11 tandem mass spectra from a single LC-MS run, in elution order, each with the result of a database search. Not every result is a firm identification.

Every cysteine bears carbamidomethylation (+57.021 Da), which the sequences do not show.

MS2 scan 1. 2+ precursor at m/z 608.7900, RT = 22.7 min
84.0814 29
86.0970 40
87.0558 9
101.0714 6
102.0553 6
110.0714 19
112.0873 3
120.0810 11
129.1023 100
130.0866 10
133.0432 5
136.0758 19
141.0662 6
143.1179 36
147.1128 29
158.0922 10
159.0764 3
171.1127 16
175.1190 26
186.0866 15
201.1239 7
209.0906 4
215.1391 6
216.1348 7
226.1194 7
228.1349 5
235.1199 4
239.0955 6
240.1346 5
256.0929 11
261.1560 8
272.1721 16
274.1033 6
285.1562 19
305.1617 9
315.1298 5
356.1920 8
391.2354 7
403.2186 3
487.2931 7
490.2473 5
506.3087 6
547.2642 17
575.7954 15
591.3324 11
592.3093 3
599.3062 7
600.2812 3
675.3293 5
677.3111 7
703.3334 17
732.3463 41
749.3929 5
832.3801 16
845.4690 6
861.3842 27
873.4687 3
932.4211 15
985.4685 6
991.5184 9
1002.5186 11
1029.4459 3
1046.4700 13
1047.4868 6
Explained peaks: -
Putative IDs: none found

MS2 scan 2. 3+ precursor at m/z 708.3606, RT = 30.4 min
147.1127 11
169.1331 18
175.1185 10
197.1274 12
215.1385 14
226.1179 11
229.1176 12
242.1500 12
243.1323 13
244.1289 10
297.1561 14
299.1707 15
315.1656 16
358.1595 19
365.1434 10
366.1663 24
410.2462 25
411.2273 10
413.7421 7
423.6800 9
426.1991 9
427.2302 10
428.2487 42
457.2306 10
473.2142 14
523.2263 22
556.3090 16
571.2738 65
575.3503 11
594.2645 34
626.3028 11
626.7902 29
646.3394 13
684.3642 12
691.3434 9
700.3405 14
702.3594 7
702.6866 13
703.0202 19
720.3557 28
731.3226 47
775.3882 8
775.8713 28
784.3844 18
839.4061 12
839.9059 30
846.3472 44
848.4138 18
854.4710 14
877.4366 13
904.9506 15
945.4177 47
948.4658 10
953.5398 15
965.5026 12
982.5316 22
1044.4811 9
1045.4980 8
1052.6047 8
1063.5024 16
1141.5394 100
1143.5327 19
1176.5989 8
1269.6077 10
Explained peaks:
y(1) +R 175.1185
y(4) +TCS 523.2263
y(5) +A 594.2645
y(6) +H 731.3226
y(6)^2 366.1663
y(7) +D 846.3472
y(7)^2 423.6800
y(8) +V 945.4177
y(8)^2 473.2142
y(9) +V 1044.4811
y(10) +P 1141.5394
y(10)^2 571.2738
y(11) +Q 1269.6077
y(13)^2 +GL 720.3557
y(14)^2 +Q 784.3844
y(15)^2 +Q 848.4138
y(16)^2 +L 904.9506
y(17)^3 +K 646.3394
b(3) +ADK 315.1656
b(4) +L 428.2487
b(5) +Q 556.3090
b(6) +Q 684.3642
b(8) +GL 854.4710
b(9) +Q 982.5316
y(11)-H2O^2 626.3028
y(11)-NH3^2 626.7902
y(14)-H2O^2 775.3882
y(14)-NH3^2 775.8713
y(15)-H2O^2 839.4061
y(15)-NH3^2 839.9059
b(3)-H2O 297.1561
b(4)-NH3 411.2273
b(9)-NH3 965.5026
precursor-H2O^3 702.3594
precursor-NH3^3 702.6866
int. PV-CO 169.1331
int. PV 197.1274
int. QP 226.1179
int. LQ 242.1500
int. DK 244.1289
int. QGL 299.1707
int. LQQG 427.2302
precursor-NH3^3+i 703.0202
Putative IDs:
  ADKLQQGLQPVVDHATCSR: firm

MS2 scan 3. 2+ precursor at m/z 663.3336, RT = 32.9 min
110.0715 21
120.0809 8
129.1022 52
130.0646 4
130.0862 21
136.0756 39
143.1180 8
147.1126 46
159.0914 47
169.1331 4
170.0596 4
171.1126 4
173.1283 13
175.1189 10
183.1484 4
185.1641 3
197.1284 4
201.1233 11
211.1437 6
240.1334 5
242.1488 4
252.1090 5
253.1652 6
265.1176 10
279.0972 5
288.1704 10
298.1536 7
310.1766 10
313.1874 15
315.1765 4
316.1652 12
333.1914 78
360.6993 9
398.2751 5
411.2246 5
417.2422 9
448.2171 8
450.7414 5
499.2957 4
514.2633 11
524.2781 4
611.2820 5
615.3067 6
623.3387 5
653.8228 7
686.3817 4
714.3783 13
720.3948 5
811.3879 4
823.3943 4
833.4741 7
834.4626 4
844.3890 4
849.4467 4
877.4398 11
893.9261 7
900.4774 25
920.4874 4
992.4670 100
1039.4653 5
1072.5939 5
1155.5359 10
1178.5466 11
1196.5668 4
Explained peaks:
y(1) +K 147.1126
y(2) +W 333.1914
y(3) +D 448.2171
y(4) +Y 611.2820
b(4) 514.2633
b(5) +T 615.3067
b(6) +V 714.3783
b(7) +Y 877.4398
b(8) +D 992.4670
b(9) +W 1178.5466
y(1)-H2O 129.1022
y(1)-NH3 130.0862
y(2)-NH3 316.1652
b(2)-NH3 253.1652
a(6) 686.3817
a(7) 849.4467
precursor-H2O^2 653.8228
int. TV-CO 173.1283
int. TV 201.1233
int. YD 279.0972
immonium Y 136.0756
immonium W 159.0914
Putative IDs:
  LREDTVYDWK isolated at M+1: firm

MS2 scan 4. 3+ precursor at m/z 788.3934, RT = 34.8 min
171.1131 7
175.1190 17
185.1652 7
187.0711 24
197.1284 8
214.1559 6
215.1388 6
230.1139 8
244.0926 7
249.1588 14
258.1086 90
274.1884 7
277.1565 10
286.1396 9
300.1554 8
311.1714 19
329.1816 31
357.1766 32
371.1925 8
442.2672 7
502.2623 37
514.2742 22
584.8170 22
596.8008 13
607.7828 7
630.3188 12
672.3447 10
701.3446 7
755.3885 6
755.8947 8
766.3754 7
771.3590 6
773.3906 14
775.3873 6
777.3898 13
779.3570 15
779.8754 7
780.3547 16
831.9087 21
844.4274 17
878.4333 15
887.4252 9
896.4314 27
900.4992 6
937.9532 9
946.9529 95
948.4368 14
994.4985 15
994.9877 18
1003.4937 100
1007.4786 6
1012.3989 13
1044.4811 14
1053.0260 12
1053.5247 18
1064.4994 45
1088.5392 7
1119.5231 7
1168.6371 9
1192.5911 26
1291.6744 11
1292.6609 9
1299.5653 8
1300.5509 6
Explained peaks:
y(1) +R 175.1190
y(4) +PTE 502.2623
y(5) +Q 630.3188
y(6) +F 777.3898
y(7) +T 878.4333
y(8) +E 1007.4786
y(9) +G 1064.4994
y(10) +K 1192.5911
y(10)^2 596.8008
y(11) +V 1291.6744
y(14)^2 +NEQ 831.9087
y(15)^2 +E 896.4314
y(16)^2 +T 946.9529
y(17)^2 +L 1003.4937
y(18)^2 +V 1053.0260
y(19)^2 +A 1088.5392
b(2) +AD 187.0711
b(3) +A 258.1086
b(4) +V 357.1766
y(13)-NH3^2 766.3754
y(15)-H2O^2 887.4252
y(16)-H2O^2 937.9532
y(17)-NH3^2 994.9877
a(3) 230.1139
a(4) 329.1816
int. AV 171.1131
int. LT-H2O 197.1284
int. LT 215.1388
int. EN 244.0926
int. DAV 286.1396
y(18)^2+i 1053.5247
Putative IDs:
  ADAVLTENEQVKGETFQPTER isolated at M+1: firm

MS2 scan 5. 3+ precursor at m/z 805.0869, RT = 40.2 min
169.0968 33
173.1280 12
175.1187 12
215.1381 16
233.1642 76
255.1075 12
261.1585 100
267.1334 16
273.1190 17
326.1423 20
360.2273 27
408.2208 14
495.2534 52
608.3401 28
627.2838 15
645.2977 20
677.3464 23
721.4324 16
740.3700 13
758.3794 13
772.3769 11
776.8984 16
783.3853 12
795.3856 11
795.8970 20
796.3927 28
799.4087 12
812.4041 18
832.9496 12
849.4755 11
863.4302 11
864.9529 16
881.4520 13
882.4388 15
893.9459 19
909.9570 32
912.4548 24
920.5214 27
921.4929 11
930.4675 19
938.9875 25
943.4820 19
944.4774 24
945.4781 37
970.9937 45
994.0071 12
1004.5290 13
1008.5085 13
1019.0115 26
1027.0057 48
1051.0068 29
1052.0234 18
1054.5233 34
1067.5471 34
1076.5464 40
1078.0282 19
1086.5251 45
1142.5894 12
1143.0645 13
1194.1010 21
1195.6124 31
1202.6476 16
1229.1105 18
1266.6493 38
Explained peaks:
y(2) +TF 267.1334
y(6) 677.3464
y(9) +AQK 1004.5290
y(15)^2 881.4520
y(16)^2 +G 909.9570
y(17)^2 +A 945.4781
y(18)^2 +Y 1027.0057
y(19)^2 +V 1076.5464
b(2) +LF 261.1585
b(3) +V 360.2273
b(10) 1142.5894
b(13)^2 +HEA 740.3700
y(19)-H2O^2 1067.5471
b(14)-H2O^2 795.3856
b(18)-NH3^2 1008.5085
a(2) 233.1642
Putative IDs:
  LFVYAGPEHKHEAQKPEALTF isolated at M+1: firm

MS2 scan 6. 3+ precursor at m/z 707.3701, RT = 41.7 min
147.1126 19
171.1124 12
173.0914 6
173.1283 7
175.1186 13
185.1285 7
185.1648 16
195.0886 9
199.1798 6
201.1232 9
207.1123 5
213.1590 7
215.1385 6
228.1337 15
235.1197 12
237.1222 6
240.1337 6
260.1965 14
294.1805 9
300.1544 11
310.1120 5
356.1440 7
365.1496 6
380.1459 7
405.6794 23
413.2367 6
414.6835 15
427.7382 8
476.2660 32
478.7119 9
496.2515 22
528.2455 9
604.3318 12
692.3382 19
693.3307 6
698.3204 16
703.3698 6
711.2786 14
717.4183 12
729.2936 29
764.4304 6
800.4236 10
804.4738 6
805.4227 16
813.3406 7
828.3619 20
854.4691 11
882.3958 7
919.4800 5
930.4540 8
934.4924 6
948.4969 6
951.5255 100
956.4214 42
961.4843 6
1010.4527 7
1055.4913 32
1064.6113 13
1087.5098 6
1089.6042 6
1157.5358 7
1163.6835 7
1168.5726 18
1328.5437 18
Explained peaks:
y(1) +K 147.1126
y(2) +I 260.1965
y(5) +TNE 604.3318
y(6) +I 717.4183
y(7) +H 854.4691
y(7)^2 427.7382
y(8) +P 951.5255
y(8)^2 476.2660
y(9) +I 1064.6113
y(10) +V 1163.6835
b(2) +HG 195.0886
b(3) +D 310.1120
b(8) 729.2936
b(8)^2 365.1496
b(9) +V 828.3619
b(9)^2 414.6835
b(10) +Q 956.4214
b(10)^2 478.7119
b(11) +V 1055.4913
b(11)^2 528.2455
b(12) +I 1168.5726
b(18)^2 930.4540
y(8)-NH3 934.4924
b(8)-H2O 711.2786
b(8)-H2O^2 356.1440
b(9)-H2O^2 405.6794
b(14)-NH3^2 693.3307
int. TV-CO 173.1283
int. VI-CO 185.1648
int. TV 201.1232
int. VI 213.1590
int. IT 215.1385
int. VQ 228.1337
int. PH 235.1197
int. PHITNE 692.3382
Putative IDs:
  HGDFGGGTVQVIPHITNEIK isolated at M+1: firm

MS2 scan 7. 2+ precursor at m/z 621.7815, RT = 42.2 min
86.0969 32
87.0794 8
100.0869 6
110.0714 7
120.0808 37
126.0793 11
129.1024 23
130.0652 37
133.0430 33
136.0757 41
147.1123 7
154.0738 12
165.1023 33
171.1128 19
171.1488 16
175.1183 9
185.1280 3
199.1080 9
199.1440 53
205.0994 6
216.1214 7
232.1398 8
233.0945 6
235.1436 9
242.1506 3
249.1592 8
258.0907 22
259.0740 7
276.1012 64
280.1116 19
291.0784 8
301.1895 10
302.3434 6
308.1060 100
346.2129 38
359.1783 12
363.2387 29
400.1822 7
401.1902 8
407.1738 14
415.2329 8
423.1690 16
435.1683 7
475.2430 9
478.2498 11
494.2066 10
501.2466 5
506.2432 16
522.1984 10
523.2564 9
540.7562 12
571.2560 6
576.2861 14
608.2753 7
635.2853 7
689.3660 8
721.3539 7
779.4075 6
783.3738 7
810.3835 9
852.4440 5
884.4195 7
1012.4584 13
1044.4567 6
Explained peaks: -
Putative IDs: unassigned

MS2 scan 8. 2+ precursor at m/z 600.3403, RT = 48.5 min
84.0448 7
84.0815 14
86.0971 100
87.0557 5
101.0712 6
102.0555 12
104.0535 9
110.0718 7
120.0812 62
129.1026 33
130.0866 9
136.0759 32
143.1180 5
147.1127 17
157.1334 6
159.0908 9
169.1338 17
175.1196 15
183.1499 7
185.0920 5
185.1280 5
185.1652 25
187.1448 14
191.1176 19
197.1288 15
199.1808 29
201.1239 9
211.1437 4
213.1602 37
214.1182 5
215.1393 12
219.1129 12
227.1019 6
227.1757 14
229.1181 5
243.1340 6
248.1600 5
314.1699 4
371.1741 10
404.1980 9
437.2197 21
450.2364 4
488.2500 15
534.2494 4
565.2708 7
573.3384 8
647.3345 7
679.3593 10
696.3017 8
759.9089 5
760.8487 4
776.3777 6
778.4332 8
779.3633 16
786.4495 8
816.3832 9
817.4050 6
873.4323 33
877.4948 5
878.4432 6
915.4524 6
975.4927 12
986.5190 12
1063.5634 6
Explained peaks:
y(1) +R 175.1196
y(4) +TEE 534.2494
y(5) +L 647.3345
y(6) +E 776.3777
y(7) +P 873.4323
y(7)^2 437.2197
y(8) +L 986.5190
b(2) +LV 213.1602
b(8)-H2O 877.4948
a(2) 185.1652
immonium E-H2O 84.0448
immonium L/I 86.0971
immonium E 102.0555
Putative IDs:
  LVLPELTEER isolated at M+1: firm

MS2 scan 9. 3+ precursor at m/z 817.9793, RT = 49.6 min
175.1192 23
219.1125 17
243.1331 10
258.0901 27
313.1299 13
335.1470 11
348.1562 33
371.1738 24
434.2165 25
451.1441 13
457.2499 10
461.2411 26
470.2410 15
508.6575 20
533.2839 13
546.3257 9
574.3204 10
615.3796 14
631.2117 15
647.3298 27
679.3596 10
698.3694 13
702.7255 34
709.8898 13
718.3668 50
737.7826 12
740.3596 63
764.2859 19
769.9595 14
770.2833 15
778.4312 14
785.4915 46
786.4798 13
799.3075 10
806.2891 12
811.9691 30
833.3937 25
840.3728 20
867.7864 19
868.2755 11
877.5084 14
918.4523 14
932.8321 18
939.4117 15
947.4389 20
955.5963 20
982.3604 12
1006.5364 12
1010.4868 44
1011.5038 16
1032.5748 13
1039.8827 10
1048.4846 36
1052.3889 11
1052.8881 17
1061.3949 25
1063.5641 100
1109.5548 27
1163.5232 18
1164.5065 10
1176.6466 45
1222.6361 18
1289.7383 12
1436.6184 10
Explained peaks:
y(1) +R 175.1192
y(2) +C 335.1470
y(3) +V 434.2165
y(4) +V 533.2839
y(5) +N 647.3298
y(6) +A 718.3668
y(7) +D 833.3937
y(8) +N 947.4389
y(9) +T 1048.4846
y(10) +D 1163.5232
y(12) +SW 1436.6184
y(15)^2 +CDD[Cation:Ca] 932.8321
y(16)^2 +V 982.3604
y(18)^2 +GT 1061.3949
y(19)^3 +W 769.9595
y(18)-H2O^2 1052.3889
y(18)-NH3^2 1052.8881
b(3)-H2O 313.1299
precursor-H2O^3 811.9691
Putative IDs:
  GSWGTVCDDSWDTNDANVVCR and a calcium ion in place of two protons (+37.947 Da), position not fixed by the fragments: good

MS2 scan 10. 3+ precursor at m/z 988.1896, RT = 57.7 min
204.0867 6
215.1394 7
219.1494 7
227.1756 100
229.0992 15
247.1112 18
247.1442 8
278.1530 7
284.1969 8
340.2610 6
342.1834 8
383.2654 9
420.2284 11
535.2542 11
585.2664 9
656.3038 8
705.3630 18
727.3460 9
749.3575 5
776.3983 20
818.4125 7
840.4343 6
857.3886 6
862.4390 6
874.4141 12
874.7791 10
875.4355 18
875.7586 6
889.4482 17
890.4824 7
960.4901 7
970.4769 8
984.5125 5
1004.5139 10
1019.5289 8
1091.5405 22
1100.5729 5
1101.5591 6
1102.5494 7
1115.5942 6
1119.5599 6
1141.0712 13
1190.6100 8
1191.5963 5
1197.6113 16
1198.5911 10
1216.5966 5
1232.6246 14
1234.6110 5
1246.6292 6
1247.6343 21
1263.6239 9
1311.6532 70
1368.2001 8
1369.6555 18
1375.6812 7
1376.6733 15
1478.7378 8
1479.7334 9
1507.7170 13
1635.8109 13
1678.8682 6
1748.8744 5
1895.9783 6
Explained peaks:
y(2) +MK 278.1530
y(4) +AA 420.2284
y(5) +D 535.2542
y(7) +GI 705.3630
y(8) +A 776.3983
y(10) +DI 1004.5139
y(11) +S 1091.5405
y(12) +V 1190.6100
y(13) +G 1247.6343
y(14) +E 1376.6733
y(15) +M 1507.7170
y(16) +K 1635.8109
y(16)^2 818.4125
y(17) +I 1748.8744
y(18) +F 1895.9783
y(20)^2 +AA 1019.5289
y(22)^2 +NE 1141.0712
y(23)^2 +I 1197.6113
y(25)^2 +PM 1311.6532
y(26)^2 +I 1368.2001
b(2) +IL 227.1756
b(3) +I 340.2610
int. PM 229.0992
int. IPM 342.1834
Putative IDs:
  ILIPMINEAAFIKMEGVSDIAGIDAAMK isolated at M+1: firm

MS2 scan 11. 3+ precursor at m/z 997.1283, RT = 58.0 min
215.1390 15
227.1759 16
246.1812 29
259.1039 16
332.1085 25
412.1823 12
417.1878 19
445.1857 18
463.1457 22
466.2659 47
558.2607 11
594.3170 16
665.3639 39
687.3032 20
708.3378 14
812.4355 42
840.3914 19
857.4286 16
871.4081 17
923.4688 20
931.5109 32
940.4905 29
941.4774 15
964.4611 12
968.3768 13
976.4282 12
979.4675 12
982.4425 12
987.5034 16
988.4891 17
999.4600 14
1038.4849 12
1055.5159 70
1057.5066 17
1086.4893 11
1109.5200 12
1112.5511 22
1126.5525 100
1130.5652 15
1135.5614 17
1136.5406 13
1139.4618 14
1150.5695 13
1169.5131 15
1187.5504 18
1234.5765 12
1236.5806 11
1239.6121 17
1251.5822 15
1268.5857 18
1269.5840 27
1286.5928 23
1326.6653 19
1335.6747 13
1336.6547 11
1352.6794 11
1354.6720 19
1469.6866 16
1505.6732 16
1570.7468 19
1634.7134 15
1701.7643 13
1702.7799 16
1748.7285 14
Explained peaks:
y(2) +VK 246.1812
y(4) +GY 466.2659
y(5) +Q 594.3170
y(6) +A 665.3639
y(7) +F 812.4355
y(8) +Q 940.4905
y(9) +D 1055.5159
y(10) +A 1126.5525
y(11) +I 1239.6121
y(12) +D 1354.6720
y(13) +D 1469.6866
y(14) +T 1570.7468
y(15) +M 1701.7643
b(3) +NSG 259.1039
b(4) +W 445.1857
b(5) +L 558.2607
b(6) +E 687.3032
b(8) +GL 857.4286
b(10) +ND 1086.4893
b(11) +T 1187.5504
b(12) +V 1286.5928
b(16) 1748.7285
y(8)-NH3 923.4688
y(9)-NH3 1038.4849
y(10)-NH3 1109.5200
y(12)-H2O 1336.6547
b(8)-NH3 840.3914
b(11)-H2O 1169.5131
b(12)-H2O 1268.5857
b(12)-NH3 1269.5840
a(4) 417.1878
int. TDD 332.1085
int. MTDD 463.1457
y(15)+i 1702.7799
Putative IDs:
  NSGWLEGLNDTVMTDDIADQFAQGYVK isolated at M+2: firm

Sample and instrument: Protease for the digest: trypsin.